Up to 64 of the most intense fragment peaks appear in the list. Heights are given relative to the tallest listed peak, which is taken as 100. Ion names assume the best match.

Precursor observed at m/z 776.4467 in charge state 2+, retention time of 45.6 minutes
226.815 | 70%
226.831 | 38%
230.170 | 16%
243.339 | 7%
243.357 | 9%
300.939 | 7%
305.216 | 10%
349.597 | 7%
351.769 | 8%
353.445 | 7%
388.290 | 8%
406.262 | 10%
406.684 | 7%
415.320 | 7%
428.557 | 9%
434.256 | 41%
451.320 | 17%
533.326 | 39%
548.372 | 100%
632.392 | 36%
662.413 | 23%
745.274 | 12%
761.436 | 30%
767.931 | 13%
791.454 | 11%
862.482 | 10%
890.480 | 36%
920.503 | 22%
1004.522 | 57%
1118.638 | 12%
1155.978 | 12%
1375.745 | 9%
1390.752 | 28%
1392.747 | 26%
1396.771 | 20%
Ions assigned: y2 (548.37), b6 (1004.52), b1 (434.26), b2 (533.33), b5 (890.48), b3 (632.39), b4 (761.44), y3 (662.41), y5 (920.50), y1 (451.32), parent-17^2+ (767.93), y7 (1118.64), y4 (791.45), a1 (406.26), cleaved tag (305.22), a5 (862.48)
Candidate peptides:
  [+304.2071]-EVVEENPK[+304.2071] (0.99)
PTMs: a TMTpro tag on the N-terminus and a TMTpro tag on K8; Elemental formula: C56[13C]14H116N12[15N]4O22; Monoisotopic mass: 1550.8801 Da; Matched intensity: 60%; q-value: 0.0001; Taxon: Bdellovibrio bacteriovorus; Measured neutral mass: 1550.879 Da

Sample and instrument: Biological source: Bdellovibrio bacteriovorus HD100. Experimental condition: strain: HD100 and K-12 MG1655; material: cell pellet; genotype: wild type; medium: Ca/HEPES buffer. Protease for the digest: trypsin. Run on Orbitrap Fusion Lumos.